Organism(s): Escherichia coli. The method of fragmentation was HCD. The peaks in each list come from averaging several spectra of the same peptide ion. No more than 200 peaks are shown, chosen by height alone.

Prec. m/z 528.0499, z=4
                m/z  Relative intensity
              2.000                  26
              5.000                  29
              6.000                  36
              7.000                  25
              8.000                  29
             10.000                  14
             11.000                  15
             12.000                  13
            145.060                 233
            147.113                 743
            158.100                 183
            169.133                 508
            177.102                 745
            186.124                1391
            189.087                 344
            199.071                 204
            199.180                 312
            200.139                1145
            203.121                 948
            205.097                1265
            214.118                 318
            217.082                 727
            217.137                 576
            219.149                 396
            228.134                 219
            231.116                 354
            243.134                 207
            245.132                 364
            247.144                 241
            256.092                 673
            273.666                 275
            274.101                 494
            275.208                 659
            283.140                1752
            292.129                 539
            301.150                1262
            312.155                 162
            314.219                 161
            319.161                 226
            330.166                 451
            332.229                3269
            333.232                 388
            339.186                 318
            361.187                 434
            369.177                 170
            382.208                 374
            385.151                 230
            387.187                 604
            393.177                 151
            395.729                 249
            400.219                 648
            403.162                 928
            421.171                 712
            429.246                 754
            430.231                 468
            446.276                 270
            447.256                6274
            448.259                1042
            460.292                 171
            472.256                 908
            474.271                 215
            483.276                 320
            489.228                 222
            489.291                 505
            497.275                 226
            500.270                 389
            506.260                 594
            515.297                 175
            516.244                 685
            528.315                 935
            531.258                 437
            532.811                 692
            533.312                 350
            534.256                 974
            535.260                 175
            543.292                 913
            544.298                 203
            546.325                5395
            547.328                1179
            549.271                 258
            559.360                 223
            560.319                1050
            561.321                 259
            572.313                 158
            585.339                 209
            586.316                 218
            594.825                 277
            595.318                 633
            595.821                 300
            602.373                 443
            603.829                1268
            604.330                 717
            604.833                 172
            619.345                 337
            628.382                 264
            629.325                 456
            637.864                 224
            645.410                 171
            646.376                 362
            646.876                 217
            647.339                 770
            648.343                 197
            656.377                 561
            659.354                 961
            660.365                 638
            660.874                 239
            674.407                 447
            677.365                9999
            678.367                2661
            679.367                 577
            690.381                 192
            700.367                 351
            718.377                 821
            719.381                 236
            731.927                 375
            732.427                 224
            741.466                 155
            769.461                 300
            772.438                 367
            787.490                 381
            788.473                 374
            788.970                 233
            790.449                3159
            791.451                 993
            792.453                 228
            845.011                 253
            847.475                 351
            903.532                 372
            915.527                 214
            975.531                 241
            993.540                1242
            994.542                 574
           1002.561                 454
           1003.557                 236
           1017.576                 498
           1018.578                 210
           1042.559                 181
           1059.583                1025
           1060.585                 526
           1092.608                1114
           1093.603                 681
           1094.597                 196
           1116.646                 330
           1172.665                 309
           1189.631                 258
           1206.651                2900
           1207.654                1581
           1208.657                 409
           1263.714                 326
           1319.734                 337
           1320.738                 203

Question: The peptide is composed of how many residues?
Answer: The peptide has 19 residues.

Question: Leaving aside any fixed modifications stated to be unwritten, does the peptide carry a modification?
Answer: The answer is no.

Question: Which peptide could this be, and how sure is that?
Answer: FGSELLAKFVNILMVDGKK
Confidence: 0.99

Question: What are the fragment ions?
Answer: 677.365 y6; 447.256 y4; 546.325 y5; 332.229 y3; 790.449 y7; 1206.651 b11; 678.367 y6 isotope; 1207.654 b11 isotope; 186.124 internal GK; 603.829 b11++; 205.097 b2; 301.150 internal DGK; 993.540 b9; 547.328 y5 isotope; 200.139 internal AK; 1092.608 b10; 448.259 y4 isotope; 791.451 y7 isotope; 534.256 b5; 659.354 y6-H2O; 203.121 internal MV-CO; 403.162 b4-H2O; 472.256 internal NILM; 718.377 b7; 647.339 b6; 429.246 y4-H2O; 177.102 a2; 147.113 y1; 217.082 internal SE; 604.330 b11++ isotope; 421.171 b4; 516.244 b5-H2O; 1093.603 b10 isotope; 256.092 internal GSE-H2O; 275.208 y2; 400.219 internal VDGK; 660.365 b12++; 595.318 b11-NH3++; 387.187 internal GSEL; 506.260 a5; 679.367 y6 2nd isotope; 217.137 internal LM-CO; 994.542 b9 isotope; 292.129 b3; 1017.576 y9; 274.101 internal GSE; 430.231 y4-NH3; 629.325 b6-H2O; 330.166 internal SEL; 361.187 internal FVN; 1208.657 b11 2nd isotope; 219.149 internal FV-CO; 333.232 y3 isotope; 731.927 y13++; 788.473 y14++; 903.532 y8; 772.438 y7-H2O; 245.132 internal LM; 231.116 internal MV; 700.367 b7-H2O; 189.087 internal SE-CO; 619.345 a6; 1319.734 b12; 1116.646 y10; 1263.714 y11; 339.186 y6++; 214.118 internal VN; 595.821 b11-NH3++ isotope; 594.825 b11-H2O++; 273.666 y5++; 446.276 internal AKFV; 1189.631 b11-NH3; 845.011 y15++; 395.729 y7++; 247.144 internal FV; 975.531 b9-H2O; 660.874 b12++ isotope; 719.381 b7 isotope; 145.060 internal GS; 788.970 y14++ isotope; 792.453 y7 2nd isotope; 497.275 b9++; 732.427 y13++ isotope; 228.134 internal NI; 474.271 internal FVNI; 1018.578 y9 isotope; 243.134 internal EL; 199.071 internal SE-H2O; 1320.738 b12 isotope; 648.343 b6 isotope; 1094.597 b10 2nd isotope; 690.381 a7; 535.260 b5 isotope; 604.833 b11++ 2nd isotope; 460.292 internal LAKF; 312.155 internal SEL-H2O; 314.219 y3-H2O; 393.177 a4

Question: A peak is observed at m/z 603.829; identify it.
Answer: Peak m/z 603.829 -> b11++: the first 11 residues (FGSELLAKFVN), charge 2+.

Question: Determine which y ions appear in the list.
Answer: y1, y2, y3, y4, y5, y6, y7, y8, y9, y10, y11, y13, y14 and y15.

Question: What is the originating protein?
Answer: Small ribosomal subunit protein uS7 (rpsG, P02359), residues 18 to 36.